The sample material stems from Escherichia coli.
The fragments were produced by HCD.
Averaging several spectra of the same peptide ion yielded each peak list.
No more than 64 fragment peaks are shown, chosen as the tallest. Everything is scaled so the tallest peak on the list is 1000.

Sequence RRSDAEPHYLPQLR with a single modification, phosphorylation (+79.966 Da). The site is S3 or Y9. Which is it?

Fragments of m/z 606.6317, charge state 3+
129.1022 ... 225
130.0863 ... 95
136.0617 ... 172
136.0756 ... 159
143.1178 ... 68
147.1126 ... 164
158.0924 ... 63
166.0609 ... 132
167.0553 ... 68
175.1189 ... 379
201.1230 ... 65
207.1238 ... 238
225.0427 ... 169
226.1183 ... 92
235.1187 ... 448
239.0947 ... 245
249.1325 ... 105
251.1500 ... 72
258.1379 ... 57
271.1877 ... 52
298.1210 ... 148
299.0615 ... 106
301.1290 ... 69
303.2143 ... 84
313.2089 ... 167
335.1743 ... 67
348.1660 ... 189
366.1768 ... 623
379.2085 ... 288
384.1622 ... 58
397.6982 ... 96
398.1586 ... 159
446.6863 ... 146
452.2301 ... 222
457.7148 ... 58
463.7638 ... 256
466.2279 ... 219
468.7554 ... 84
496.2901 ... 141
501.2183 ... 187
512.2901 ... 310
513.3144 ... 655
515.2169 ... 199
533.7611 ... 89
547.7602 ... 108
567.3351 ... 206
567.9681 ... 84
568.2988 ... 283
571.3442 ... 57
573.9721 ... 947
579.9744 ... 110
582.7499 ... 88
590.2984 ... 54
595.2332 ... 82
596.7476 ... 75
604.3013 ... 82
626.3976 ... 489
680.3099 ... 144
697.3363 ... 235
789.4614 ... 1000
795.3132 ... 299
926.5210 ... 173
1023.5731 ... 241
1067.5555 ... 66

Site assignment: S3 (RRS[Phospho]DAEPHYLPQLR). The ions y8++ at 512.2901, y6+ at 789.4614 and b6+ at 795.3132 fit S3 and not Y9.

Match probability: 0.99
Fragment assignments: immonium Y (136.08); y1-NH3+ (158.09); y1+ (175.12); int(PH-CO) (207.12); int(PQ) (226.12); int(PH) (235.12); b4-H3PO4++ (249.13); b4++ (298.12); int(HY) (301.13); b2+ (313.21); b7-H3PO4++ (397.70); b6++ (398.16); b7++ (446.69); y7++ (463.76); b8-H3PO4++ (466.23); y4-NH3+ (496.29); y8++ (512.29); y4+ (513.31); b8++ (515.22); b9-H3PO4++ (547.76); b5-H3PO4+ (568.30); p-H3PO4+++ (573.97); b4+ (595.23); b9++ (596.75); b10-H3PO4++ (604.30); y5+ (626.40); b6-H3PO4+ (697.34); y6+ (789.46); b6+ (795.31); y7+ (926.52); y8+ (1023.57)